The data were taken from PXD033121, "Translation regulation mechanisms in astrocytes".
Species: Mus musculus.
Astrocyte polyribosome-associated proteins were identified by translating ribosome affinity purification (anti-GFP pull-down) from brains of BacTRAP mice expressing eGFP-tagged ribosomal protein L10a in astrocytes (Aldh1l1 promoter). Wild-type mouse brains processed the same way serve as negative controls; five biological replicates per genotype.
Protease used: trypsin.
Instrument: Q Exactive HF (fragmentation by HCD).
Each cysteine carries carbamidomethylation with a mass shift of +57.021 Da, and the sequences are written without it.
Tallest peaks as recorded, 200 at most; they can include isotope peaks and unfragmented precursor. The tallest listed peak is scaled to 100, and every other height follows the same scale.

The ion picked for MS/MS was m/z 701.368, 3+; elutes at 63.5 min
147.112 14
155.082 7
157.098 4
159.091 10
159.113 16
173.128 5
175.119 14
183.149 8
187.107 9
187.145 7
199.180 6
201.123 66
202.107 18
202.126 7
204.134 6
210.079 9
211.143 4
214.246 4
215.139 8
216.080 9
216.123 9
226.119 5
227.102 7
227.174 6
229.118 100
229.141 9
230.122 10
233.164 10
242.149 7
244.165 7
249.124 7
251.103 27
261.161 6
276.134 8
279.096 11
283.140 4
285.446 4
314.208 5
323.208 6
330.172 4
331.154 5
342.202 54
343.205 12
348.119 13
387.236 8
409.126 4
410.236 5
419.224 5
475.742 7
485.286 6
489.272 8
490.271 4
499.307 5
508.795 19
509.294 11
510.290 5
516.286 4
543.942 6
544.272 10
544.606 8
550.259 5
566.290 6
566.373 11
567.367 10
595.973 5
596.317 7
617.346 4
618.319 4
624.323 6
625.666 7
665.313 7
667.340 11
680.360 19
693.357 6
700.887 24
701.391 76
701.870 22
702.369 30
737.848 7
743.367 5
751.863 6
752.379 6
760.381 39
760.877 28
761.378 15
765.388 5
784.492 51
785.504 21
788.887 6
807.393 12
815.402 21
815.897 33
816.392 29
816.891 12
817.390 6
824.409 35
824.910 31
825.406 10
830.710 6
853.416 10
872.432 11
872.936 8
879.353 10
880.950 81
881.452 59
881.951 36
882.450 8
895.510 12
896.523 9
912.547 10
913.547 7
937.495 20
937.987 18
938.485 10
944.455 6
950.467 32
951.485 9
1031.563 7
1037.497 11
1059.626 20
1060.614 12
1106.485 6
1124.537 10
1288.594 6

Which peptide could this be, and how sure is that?
DLILQCLDDKDESIRLR (almost certain, 99%)

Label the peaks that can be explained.
| m/z | ion |
|---|---|
| 175.119 | y_1 |
| 199.180 | int LI-CO |
| 201.123 | a_2 |
| 202.126 | a_2 M+1 |
| 227.174 | int LI |
| 229.118 | b_2 |
| 230.122 | b_2 M+1 |
| 242.149 | int LQ |
| 314.208 | a_3 |
| 342.202 | b_3 |
| 343.205 | b_3 M+1 |
| 387.236 | y_6 2+ |
| 508.795 | y_8 2+ |
| 509.294 | y_8 2+ M+1 |
| 665.313 | b_11 2+ |
| 680.360 | y_11 2+ |
| 743.367 | b_6 |
| 751.863 | y_12-NH3 2+ |
| 760.381 | y_12 2+ |
| 760.877 | y_12 2+ M+1 |
| 761.378 | y_12 2+ M+2 |
| 815.402 | y_13-H2O 2+ |
| 815.897 | y_13-NH3 2+ |
| 816.392 | y_13-NH3 2+ M+1 |
| 816.891 | y_13-NH3 2+ M+2 |
| 817.390 | y_13-NH3 2+ M+3 |
| 824.409 | y_13 2+ |
| 824.910 | y_13 2+ M+1 |
| 825.406 | y_13 2+ M+2 |
| 872.432 | y_14-NH3 2+ |
| 872.936 | y_14-NH3 2+ M+1 |
| 880.950 | y_14 2+ |
| 881.452 | y_14 2+ M+1 |
| 881.951 | y_14 2+ M+2 |
| 882.450 | y_14 2+ M+3 |
| 937.495 | y_15 2+ |

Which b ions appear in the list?
b2, b3, b6 and b11.